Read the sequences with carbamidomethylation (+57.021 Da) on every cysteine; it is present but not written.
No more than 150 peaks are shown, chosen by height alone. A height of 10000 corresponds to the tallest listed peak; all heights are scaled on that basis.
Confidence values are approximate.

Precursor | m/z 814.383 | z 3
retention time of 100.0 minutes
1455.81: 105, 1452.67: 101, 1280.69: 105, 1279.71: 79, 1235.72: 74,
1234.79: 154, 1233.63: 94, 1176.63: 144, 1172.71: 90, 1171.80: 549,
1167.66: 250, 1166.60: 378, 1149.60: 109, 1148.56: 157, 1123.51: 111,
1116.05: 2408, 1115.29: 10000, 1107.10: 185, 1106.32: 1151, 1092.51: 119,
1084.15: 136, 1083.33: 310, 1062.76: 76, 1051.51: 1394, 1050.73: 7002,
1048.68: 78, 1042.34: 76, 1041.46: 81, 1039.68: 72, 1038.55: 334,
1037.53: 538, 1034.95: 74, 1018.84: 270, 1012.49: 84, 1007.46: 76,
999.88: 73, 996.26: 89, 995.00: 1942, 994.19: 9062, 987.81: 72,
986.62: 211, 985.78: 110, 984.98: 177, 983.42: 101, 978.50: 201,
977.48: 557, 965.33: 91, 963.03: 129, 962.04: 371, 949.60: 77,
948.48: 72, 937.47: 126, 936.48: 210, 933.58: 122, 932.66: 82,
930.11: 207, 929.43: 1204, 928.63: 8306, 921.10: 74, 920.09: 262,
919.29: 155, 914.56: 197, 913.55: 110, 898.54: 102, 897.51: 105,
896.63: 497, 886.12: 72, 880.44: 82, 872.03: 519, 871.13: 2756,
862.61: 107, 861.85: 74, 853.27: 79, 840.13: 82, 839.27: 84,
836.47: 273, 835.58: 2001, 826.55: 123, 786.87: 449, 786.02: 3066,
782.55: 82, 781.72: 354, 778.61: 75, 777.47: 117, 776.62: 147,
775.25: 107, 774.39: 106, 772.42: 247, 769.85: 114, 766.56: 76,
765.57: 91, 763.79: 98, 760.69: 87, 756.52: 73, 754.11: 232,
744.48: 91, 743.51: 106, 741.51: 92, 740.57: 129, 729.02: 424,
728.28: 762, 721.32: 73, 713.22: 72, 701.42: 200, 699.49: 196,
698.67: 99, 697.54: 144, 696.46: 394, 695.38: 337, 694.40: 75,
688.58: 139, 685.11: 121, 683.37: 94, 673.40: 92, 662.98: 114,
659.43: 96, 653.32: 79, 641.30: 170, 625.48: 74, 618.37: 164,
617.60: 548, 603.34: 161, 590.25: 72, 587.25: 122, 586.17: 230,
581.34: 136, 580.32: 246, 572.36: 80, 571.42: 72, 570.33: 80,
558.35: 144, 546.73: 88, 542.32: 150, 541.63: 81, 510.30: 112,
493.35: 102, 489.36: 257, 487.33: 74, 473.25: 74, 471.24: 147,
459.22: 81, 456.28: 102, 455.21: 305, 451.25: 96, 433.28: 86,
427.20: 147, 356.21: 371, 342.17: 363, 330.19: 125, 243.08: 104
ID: VLELMDAVDSYIDSPVREM(+15.99)DK (confidence 0.60); or VLELMDAVDSYIDSP(+15.99)VREMDK (confidence 0.30)
Protein's organism: Mesomycoplasma hyopneumoniae
Marked peaks, assuming the first: 342.17: b3, 455.21: b4, 456.28: b4 M+1, 489.36: y8^2, 586.17: b5, 701.42: b6, 728.28: y12^2, 772.42: b7, 786.02: y13^2, 835.58: y14^2, 871.13: y15^2, 928.63: y16^2, 977.48: y8, 978.50: y8 M+1, 986.62: b9, 987.81: b9 M+1, 994.19: y17^2, 1050.73: y18^2, 1106.32: y19-H2O^2 or y19-NH3^2, 1115.29: y19^2, 1171.80: y20^2

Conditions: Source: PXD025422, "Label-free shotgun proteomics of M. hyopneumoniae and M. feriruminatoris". Organisms in this study: Mesomycoplasma hyopneumoniae 232 and Mycoplasma feriruminatoris. The sample: strain: 232; material: cells; medium: Hayflick medium without glucose with 0.5% sodium pyruvate; time: 48 h growth. Enzymatic digestion was performed using trypsin. Run on LTQ Orbitrap Velos, fragmented with CID. MS2 resolution: low (0.5 m/z tolerance).